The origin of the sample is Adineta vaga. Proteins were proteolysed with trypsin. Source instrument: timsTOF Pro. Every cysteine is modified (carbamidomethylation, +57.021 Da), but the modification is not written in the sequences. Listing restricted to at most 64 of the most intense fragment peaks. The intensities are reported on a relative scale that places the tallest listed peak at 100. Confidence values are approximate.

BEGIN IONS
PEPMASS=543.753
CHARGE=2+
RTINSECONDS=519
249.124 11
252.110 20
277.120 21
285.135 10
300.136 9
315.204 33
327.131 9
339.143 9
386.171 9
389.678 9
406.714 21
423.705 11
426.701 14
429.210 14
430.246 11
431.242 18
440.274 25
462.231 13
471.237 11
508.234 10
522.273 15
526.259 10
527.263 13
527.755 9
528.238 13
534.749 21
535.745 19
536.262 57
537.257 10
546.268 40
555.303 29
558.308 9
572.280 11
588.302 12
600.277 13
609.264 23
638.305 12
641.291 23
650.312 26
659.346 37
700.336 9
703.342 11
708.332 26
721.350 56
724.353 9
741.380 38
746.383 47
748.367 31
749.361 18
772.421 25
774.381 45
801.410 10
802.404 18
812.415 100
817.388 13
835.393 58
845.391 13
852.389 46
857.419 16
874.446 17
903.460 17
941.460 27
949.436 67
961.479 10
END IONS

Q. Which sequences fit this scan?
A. HNSPEEFAR
Conf.: 98%

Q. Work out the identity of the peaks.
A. 252.110: b2, 339.143: b3, 522.273: y4, 534.749: prec-18(2+), 748.367: y6, 817.388: y7-18, 835.393: y7, 949.436: y8